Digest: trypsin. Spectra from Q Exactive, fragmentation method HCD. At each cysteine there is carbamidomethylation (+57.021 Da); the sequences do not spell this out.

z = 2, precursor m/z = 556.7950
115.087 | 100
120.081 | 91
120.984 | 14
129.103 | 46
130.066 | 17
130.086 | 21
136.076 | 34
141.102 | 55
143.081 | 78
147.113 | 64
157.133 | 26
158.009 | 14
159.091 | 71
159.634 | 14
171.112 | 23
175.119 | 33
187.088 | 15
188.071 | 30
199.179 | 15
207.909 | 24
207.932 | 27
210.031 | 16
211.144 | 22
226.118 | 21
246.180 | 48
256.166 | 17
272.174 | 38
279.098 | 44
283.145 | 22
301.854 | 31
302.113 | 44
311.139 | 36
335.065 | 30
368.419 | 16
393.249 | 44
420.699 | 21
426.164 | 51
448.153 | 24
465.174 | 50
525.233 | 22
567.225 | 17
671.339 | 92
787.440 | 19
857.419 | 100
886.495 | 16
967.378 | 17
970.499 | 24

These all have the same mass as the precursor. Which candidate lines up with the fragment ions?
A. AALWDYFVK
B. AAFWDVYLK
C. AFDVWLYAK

Answer A: AALWDYFVK. Per candidate, the matched b and y ions number 8 for A, 3 for B and 1 for C.

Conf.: near certain, 99%
Annotated peaks:
115.087 → a2
120.081 → imm. F
129.103 → y1-H2O
130.086 → y1-NH3
136.076 → imm. Y
143.081 → b2
147.113 → y1
159.091 → imm. W
246.180 → y2
256.166 → b3
279.098 → internal DY
283.145 → internal YF-CO
302.113 → internal WD
311.139 → internal YF
393.249 → y3
420.699 → y6-NH3²⁺
426.164 → internal DYF
465.174 → internal WDY
525.233 → internal DYFV
671.339 → y5
857.419 → y6
970.499 → y7